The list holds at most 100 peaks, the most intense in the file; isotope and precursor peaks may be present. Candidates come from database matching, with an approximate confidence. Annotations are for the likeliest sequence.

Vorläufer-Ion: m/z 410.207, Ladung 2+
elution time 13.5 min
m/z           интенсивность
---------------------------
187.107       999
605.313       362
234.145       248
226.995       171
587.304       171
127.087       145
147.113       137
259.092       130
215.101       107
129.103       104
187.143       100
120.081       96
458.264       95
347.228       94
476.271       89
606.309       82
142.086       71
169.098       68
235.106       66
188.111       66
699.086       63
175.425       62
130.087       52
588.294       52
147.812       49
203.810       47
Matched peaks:
y1-H2O: 129.103
y1-NH3: 130.087
y1: 147.113
a2: 187.107
a2+i: 188.111
b2: 215.101
y2: 234.145
internal EE: 259.092
y3: 347.228
y4-H2O: 458.264
y4: 476.271
y5-H2O: 587.304
y5-NH3: 588.294
y5: 605.313
Proposed peptides:
1. VDEELSK (prob. 0.99)
Formula: C34H58N8O15
Calculated monoisotopic mass: 818.4022 Da
Share of listed intensity explained: 73%
Cleavages seen: 5 of 6
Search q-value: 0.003
Cleavage: one end was not made by the enzyme
Order not fixed by the main ion series: V1-D2

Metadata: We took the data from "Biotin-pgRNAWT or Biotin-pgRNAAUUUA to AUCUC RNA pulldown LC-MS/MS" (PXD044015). Species of origin: Homo sapiens. Protein cleavage by trypsin. Tandem mass spectra were obtained on Orbitrap Exploris 480 by means of HCD fragmentation.